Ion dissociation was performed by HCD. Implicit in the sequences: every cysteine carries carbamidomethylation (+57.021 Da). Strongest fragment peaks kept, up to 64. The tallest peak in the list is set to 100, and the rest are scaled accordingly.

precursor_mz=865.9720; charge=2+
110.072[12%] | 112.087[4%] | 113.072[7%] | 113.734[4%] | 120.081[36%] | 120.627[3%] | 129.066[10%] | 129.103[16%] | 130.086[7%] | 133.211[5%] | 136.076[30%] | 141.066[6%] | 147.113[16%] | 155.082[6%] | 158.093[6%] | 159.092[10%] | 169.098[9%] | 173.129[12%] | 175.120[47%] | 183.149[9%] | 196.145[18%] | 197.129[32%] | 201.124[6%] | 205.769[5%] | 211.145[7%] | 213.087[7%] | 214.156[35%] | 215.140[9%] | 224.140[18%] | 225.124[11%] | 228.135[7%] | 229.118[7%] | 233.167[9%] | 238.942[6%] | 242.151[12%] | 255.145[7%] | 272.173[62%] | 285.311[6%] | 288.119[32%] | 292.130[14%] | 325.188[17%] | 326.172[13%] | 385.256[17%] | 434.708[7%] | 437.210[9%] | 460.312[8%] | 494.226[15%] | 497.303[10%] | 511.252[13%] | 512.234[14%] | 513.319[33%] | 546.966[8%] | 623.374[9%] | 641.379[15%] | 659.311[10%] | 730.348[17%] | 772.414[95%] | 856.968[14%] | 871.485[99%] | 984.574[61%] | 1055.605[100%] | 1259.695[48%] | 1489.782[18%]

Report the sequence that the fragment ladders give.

The precursor is at m/z 865.9720, its charge is 2+, and its neutral mass is 1729.929 Da.

The y series is read from the C-terminus and starts from water plus a proton (19.018):
y1 175.120: +156.102 = R
y2 272.173: +97.053 = P
y3 385.256: +113.083 = L/I
y4 513.319: +128.063 = Q
y5 641.379: +128.060 = Q
y6 772.414: +131.035 = M
y7 871.485: +99.071 = V
y8 984.574: +113.089 = L/I
y9 1055.605: +71.031 = A
y11 1259.695: +204.090 = perhaps F + G (order unknown)
y13 1489.782: +230.087 = perhaps E + T (order unknown)
From the last y ion to the whole peptide (MH+): 241.15 = perhaps L/I + Q (order unknown)

From these steps alone: {241.15}{230.087}{204.090}ALVMQQLPR. Each L may be isoleucine.

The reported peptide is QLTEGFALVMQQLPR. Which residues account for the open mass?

241.15 = QL (calculated 241.143)
230.087 = TE (calculated 230.090)
204.090 = GF (calculated 204.090)
Its calculated mass is 1729.919 Da, and the precursor gives 1729.929.

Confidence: near certain, 99%
Peak identities: {"immonium R-NH3": 112.087, "immonium F": 120.081, "y1-NH3": 158.093, "y1": 175.120, "int. LP-CO": 183.149, "int. LT-H2O": 197.129, "int. LP": 211.145, "a2": 214.156, "int. LT": 215.140, "b2-H2O": 224.140, "b2-NH3": 225.124, "b2": 242.151, "y2-NH3": 255.145, "y2": 272.173, "int. TEG": 288.119, "b3-H2O": 325.188, "b3-NH3": 326.172, "y3": 385.256, "b5-H2O": 511.252, "b5-NH3": 512.234, "y4": 513.319, "y5": 641.379, "b6-NH3": 659.311, "b7-NH3": 730.348, "y6": 772.414, "parent-H2O++": 856.968, "y7": 871.485, "y8": 984.574, "y9": 1055.605, "y11": 1259.695, "y13": 1489.782}